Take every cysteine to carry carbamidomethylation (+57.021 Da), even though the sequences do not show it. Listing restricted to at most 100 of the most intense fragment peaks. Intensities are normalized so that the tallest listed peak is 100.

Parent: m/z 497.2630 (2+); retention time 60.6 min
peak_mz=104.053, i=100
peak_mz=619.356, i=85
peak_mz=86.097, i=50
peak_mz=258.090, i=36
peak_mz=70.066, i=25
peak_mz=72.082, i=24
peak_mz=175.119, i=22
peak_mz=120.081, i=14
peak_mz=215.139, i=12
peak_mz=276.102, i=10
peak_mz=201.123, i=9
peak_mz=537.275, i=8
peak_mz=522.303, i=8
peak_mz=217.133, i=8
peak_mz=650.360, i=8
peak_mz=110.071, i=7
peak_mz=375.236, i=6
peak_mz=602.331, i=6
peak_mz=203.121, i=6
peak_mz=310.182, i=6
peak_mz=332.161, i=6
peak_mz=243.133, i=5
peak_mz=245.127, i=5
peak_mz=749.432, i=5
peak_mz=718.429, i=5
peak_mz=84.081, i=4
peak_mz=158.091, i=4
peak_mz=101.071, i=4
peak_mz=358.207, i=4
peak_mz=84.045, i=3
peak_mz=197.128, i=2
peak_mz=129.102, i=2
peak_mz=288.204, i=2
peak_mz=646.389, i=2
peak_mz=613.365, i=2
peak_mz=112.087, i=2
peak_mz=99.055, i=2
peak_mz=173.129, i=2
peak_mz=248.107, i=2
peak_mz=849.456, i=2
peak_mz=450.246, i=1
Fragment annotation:
- 175.119: y1+
- 288.204: y2+
- 375.236: y3+
- 522.303: y4+
- 619.356: y5+
- 310.182: y5++
- 718.429: y6+
- 849.456: y7+
- 276.102: b3+
- 158.091: y1-NH3+
- 358.207: y3-NH3+
- 602.331: y5-NH3+
- 258.090: b3-H2O+
- 248.107: a3+
- 173.129: int SL-CO
- 197.128: int VP
- 201.123: int SL
- 217.133: int PF-CO
- 245.127: int PF
- 332.161: int PFS
- 70.066: immonium P
- 72.082: immonium V
- 86.097: immonium L/I
- 104.053: immonium M
- 112.087: immonium R-NH3
- 120.081: immonium F
Assignment: GSMVPFSLR
Estimated probability: 0.99
Monoisotopic mass: 992.5113 Da
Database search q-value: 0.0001

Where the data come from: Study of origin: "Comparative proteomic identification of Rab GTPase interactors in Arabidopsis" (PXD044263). The sample was sourced from Arabidopsis thaliana. The sample: strain: Col-0; material: roots; treatment: naphthyl acetic acid; dose: 5 µM; time: 3 days after treatment (17 days growth); medium: 0.3x Murashige and Skoog, 1% sucrose, liquid; extract: anti-GFP co-immunoprecipitation of crosslinked microsomes. For digestion, trypsin was used. The experiment used Q Exactive as its mass spectrometer.